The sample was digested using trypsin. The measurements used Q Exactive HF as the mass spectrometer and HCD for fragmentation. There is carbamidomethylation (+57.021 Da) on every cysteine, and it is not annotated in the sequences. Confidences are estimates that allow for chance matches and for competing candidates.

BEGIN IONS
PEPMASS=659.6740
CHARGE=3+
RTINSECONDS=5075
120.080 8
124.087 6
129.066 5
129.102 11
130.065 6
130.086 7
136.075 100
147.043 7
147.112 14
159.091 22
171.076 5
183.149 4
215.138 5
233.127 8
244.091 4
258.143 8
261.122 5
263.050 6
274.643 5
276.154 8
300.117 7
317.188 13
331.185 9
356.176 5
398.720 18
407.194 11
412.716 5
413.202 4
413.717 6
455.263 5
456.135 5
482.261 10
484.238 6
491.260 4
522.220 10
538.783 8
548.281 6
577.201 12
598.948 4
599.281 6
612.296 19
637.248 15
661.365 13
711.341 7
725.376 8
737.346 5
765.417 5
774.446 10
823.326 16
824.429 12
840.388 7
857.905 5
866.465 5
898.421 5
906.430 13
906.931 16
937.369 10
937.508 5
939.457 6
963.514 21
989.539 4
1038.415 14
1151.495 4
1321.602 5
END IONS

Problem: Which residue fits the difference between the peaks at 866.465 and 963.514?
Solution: Gap: 97.049 | Match: proline (P) | Residue mass: 97.053

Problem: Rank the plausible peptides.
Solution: PSDIAQITSTPTSSMLTVK
Probability correct: 99%
Close rivals: nothing close

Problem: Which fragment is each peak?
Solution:
y1-H2O+: 129.10
y1-NH3+: 130.09
y1+: 147.11
b3+: 300.12
y6-NH3++: 331.19
b4+: 413.20
y9++: 482.26
b5+: 484.24
b6+: 612.30
b7+: 725.38
y7+: 765.42
y8+: 866.47
y9+: 963.51